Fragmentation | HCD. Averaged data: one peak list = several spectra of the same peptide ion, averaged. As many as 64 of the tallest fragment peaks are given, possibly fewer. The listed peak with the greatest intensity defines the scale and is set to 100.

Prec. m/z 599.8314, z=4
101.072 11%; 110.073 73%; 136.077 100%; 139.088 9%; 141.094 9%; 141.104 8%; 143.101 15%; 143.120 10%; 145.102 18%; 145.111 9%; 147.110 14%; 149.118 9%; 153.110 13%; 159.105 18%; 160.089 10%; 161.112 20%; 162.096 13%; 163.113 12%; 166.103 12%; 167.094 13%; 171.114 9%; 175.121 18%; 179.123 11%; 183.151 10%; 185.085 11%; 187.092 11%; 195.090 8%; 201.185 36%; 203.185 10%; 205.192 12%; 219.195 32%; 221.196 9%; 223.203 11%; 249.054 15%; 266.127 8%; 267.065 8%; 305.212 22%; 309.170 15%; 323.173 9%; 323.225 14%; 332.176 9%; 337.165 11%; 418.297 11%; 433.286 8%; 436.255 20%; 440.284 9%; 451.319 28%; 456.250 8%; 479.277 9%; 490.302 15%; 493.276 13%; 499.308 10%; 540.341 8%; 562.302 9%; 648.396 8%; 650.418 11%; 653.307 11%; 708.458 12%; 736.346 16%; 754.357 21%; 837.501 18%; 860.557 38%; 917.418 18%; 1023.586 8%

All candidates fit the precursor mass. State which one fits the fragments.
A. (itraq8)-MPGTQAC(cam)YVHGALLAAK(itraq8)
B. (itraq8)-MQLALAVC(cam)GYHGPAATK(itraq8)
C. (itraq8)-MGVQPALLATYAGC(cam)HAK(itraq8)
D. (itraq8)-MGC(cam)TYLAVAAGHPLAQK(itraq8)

D - (itraq8)-MGC(cam)TYLAVAAGHPLAQK(itraq8). The b and y ion matches total 2 for A, 3 for B, 3 for C and 10 for D.

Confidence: very strong
Assignments: 101.072 imm Q, 110.073 imm H, 136.077 imm Y, 266.127 int AGH, 305.212 cleaved tag, 337.165 int AAGH, 436.255 b1+, 451.319 y1+, 493.276 b2+, 499.308 y6++, 648.396 y10++, 650.418 y3+, 653.307 b3+, 736.346 b4-H2O+, 754.357 b4+, 860.557 y5+, 917.418 b5+